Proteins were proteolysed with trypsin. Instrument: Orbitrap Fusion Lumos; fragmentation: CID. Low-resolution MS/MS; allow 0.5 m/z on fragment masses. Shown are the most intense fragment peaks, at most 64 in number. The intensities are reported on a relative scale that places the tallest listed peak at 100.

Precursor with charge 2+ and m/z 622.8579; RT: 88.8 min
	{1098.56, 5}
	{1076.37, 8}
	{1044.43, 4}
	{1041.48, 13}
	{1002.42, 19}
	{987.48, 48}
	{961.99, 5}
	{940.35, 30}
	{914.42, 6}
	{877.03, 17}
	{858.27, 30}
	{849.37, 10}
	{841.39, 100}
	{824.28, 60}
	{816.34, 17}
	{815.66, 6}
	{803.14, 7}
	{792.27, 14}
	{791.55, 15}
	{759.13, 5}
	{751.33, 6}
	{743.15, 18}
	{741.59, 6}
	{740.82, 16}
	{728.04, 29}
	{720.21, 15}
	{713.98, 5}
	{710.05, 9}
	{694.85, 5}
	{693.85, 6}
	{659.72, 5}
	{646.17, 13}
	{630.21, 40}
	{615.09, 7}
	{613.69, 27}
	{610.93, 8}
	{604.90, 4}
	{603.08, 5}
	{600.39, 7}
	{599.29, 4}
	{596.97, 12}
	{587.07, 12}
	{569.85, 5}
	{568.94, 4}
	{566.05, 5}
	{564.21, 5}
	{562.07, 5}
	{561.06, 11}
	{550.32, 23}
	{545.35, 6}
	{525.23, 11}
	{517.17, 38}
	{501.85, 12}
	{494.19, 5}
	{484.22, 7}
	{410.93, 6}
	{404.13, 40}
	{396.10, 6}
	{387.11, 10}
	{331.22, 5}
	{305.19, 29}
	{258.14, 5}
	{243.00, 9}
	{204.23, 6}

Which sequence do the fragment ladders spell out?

Precursor m/z = 622.8579, charge = 2+, neutral mass = 1243.701 Da.

y ladder, starting at 19.018 for water plus a proton, read from the C-terminus:
y(n) 305.19: +286.17 = residues not identified by this step
y(n) 404.13: +98.94 = V
y(n) 517.17: +113.04 = L/I
y(n) 630.21: +113.04 = L/I
y(n) 743.15: +112.94 = L/I
y(n) 858.27: +115.12 = D
y(n) 987.48: +129.21 = E
From the last y ion to the whole peptide (MH+): 257.23 = a gap (could be A + W, or E + K/Q, or R + T, in either order)

For the b series, read from the N-terminus and start from a proton (1.007):
b(n) 258.14: +257.13 = a gap (could be A + W, or E + K/Q, or R + T, in either order)
b(n) 387.11: +128.97 = E
b(n) 501.85: +114.74 = D
b(n) 615.09: +113.24 = L/I
b(n) 728.04: +112.95 = L/I
b(n) 841.39: +113.35 = L/I
b(n) 940.35: +98.96 = V
b(n) 1041.48: +101.13 = T
b(n) 1098.56: +57.08 = G
Subtract the last b ion from the whole peptide (MH+, less water): 128.14 = K/Q

Combined: [257.13 Da]EDLLLVTG(K/Q). These steps give only the mass of each gap. Any L could be I.

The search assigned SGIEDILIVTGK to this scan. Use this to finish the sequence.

The gap of 257.13 is SGI, calculated 257.138.
Its calculated mass is 1243.702 Da, and the precursor gives 1243.701.

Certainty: very strong
Assignments: 258.14 (b3) | 305.19 (y3) | 387.11 (b4) | 404.13 (y4) | 484.22 (b5-H2O) | 494.19 (y9^2) | 501.85 (b5) | 517.17 (y5) | 613.69 (parent-H2O^2) | 615.09 (b6) | 630.21 (y6) | 728.04 (b7) | 743.15 (y7) | 841.39 (b8) | 858.27 (y8) | 940.35 (b9) | 987.48 (y9) | 1041.48 (b10) | 1098.56 (b11)